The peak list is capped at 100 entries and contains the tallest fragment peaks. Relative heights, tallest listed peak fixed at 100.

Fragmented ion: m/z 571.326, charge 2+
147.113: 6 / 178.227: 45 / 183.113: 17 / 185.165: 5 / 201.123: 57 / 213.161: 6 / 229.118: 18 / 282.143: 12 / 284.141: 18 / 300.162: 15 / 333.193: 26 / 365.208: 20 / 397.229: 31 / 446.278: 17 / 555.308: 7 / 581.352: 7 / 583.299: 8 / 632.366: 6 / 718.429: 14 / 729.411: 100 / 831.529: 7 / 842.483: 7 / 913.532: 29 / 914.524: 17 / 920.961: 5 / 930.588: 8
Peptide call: EVALPWLWK
Est. probability: 0.99
PTMs: none | Formula: C58H84N12O12 | Matched intensity: 60% | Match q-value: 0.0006 | Source protein: Uncharacterized protein (I4F81_001533, A0ACC3BLS6) | Location: 739-747 | Residues the ladder does not order: E1-V2, A3-L4, P5-W6
Ion assignments:
y1	147.113
a2	201.123
b2	229.118
b3-H2O	282.143
internal-PW	284.141
y2	333.193
y5++	365.208
y3	446.278
y5	729.411
y7	913.532

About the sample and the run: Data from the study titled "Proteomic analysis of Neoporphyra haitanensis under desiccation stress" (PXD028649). Organism: Pyropia haitanensis. Freeze-dried thalli lysed in SDT buffer, acetone-precipitated, trypsin-digested, desalted; peptides fractionated and analysed by nano-LC (Easy-nLC 1200, PepMap C18) MS/MS on an Orbitrap Fusion Lumos; label-free quantification. Sample details: material: thalli; treatment: hydrated (control). Digested with trypsin. Acquisition: HCD on Orbitrap Fusion Lumos.